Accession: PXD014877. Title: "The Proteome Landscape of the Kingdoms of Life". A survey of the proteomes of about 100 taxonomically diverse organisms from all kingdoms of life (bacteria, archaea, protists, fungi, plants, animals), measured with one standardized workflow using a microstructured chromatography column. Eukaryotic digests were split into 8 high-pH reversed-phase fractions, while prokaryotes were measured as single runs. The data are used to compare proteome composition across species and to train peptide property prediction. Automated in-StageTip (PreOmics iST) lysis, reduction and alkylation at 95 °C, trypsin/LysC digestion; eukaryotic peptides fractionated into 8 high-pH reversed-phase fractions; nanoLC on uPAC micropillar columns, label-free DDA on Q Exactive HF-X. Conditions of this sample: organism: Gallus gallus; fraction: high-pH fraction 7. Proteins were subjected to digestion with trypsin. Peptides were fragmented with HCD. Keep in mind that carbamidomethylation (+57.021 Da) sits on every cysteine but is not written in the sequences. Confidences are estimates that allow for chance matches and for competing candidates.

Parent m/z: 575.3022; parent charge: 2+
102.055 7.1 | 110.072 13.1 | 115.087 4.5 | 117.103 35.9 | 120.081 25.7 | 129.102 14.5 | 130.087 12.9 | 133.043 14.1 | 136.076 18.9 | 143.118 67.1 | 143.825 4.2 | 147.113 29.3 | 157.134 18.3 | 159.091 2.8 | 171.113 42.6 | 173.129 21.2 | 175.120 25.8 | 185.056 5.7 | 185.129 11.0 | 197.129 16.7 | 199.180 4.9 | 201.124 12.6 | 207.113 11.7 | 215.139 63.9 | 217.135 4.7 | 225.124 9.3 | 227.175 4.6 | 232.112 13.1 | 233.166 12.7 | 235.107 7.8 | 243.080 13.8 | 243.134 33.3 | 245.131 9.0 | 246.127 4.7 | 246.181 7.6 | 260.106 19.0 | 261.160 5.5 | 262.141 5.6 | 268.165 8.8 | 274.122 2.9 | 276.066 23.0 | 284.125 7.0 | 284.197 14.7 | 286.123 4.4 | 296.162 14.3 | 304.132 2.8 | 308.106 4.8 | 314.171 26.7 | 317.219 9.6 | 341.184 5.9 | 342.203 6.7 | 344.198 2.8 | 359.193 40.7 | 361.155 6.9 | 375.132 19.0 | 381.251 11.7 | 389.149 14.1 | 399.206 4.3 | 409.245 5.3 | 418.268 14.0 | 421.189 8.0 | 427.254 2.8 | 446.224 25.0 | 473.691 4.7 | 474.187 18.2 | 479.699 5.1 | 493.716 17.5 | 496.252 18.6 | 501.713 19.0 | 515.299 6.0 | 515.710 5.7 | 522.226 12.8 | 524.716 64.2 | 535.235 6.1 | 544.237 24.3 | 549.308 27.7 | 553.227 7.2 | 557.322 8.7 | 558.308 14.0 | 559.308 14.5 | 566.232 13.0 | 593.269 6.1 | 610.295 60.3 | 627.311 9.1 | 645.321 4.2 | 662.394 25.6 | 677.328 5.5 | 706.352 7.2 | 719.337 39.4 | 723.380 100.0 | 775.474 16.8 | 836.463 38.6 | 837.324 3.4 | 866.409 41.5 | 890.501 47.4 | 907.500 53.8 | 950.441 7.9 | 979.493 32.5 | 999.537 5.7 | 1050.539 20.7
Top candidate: AVIFCLSPDK
ID confidence: confident
Alternatives: none
Mods: only the fixed ones; Calculated monoisotopic mass: 1148.5900 Da; Precursor mass error: -0.1 ppm; Share of listed intensity explained: 25%; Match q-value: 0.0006; Protein: Destrin (DSTN, P18359); Location: 35-44; Observed mass: 1148.590 Da
Peaks accounted for: 143.12 = a2, 171.11 = b2, 866.41 = y7, 359.19 = y3, 719.34 = y6, 979.49 = y8, 147.11 = y1, 120.08 = imm F, 446.22 = y4, 284.20 = b3, 129.10 = y1-H2O, 559.31 = y5, 133.04 = imm C(cam), 130.09 = y1-NH3, 421.19 = IFC internal, 361.16 = CLS internal, 341.18 = y3-H2O, 262.14 = y2